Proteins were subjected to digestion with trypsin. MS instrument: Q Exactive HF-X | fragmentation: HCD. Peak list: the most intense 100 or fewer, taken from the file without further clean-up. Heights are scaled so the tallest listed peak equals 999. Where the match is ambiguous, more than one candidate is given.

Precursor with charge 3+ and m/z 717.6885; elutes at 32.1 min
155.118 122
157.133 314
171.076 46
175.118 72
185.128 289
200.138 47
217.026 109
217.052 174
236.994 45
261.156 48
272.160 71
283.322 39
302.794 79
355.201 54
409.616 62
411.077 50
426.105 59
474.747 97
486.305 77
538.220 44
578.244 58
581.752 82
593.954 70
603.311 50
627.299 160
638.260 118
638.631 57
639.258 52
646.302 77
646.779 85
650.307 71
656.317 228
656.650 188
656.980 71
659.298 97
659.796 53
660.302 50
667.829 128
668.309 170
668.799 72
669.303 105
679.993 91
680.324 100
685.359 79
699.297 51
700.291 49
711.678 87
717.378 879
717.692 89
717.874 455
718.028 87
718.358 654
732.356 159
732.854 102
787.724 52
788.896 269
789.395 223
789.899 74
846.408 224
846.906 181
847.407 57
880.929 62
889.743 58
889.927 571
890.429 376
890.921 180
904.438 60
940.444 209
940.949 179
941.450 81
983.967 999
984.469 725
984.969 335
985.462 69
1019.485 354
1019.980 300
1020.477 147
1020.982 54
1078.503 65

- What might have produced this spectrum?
  LASTSDIEEKENRESSSLR
Estimated probability: 99%
Alternatives: none

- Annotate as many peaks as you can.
  a2 157.133
y1 175.118
b2 185.128
b3 272.160
b4-18 355.201
y8^2 474.747
y10^2 603.311
y16^3 627.299
b12-18^2 650.307
y17^3 656.317
y17^3+i 656.650
y17^3+2i 656.980
y11^2 667.829
y18^3 679.993
y18^3+i 680.324
precursor-18^3 711.678
y12^2 732.356
y12^2+i 732.854
y13^2 788.896
y13^2+i 789.395
y13^2+2i 789.899
y14^2 846.408
y14^2+i 846.906
y14^2+2i 847.407
y15-18^2 880.929
y15^2 889.927
y15^2+i 890.429
y16^2 940.444
y16^2+i 940.949
y16^2+2i 941.450
y17^2 983.967
y17^2+i 984.469
y17^2+2i 984.969
y17^2+3i 985.462
y18^2 1019.485
y18^2+i 1019.980
y18^2+2i 1020.477
y18^2+3i 1020.982